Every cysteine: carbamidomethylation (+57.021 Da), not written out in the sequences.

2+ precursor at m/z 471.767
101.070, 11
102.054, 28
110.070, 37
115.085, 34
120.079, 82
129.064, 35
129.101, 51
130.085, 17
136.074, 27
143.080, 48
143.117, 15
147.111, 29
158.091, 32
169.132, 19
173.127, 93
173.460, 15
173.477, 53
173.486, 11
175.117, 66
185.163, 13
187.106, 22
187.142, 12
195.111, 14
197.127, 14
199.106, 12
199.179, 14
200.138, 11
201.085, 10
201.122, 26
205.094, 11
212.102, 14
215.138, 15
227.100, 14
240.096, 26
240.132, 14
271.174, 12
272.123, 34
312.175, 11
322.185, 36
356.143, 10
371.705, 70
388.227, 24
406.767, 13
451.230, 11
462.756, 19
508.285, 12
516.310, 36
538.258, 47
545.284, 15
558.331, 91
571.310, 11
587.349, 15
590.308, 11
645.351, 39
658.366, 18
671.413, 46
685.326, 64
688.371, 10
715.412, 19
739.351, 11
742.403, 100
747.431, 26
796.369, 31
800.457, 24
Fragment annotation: y1 at 175.12, y4 at 516.31, y5 at 645.35, y6 at 742.40, y6^2 at 371.71, b2 at 201.12, y1-NH3 at 158.09, a2 at 173.13, p-H2O^2 at 462.76, internal PEE at 356.14, immonium E at 102.05
Proposed sequence: TVPEELVR (confidence 98%)
Chemical formula: C41H71N11O14; Monoisotopic mass: 941.5182 Da; Share of listed intensity explained: 29%; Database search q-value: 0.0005; Observed mass: 941.519 Da; Residues the ladder does not order: T1-V2, E5-V7

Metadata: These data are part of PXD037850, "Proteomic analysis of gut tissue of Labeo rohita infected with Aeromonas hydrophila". The analysed material came from Labeo rohita. Proteins were cut into peptides with trypsin. Note that the data were acquired on Orbitrap Fusion with HCD fragmentation.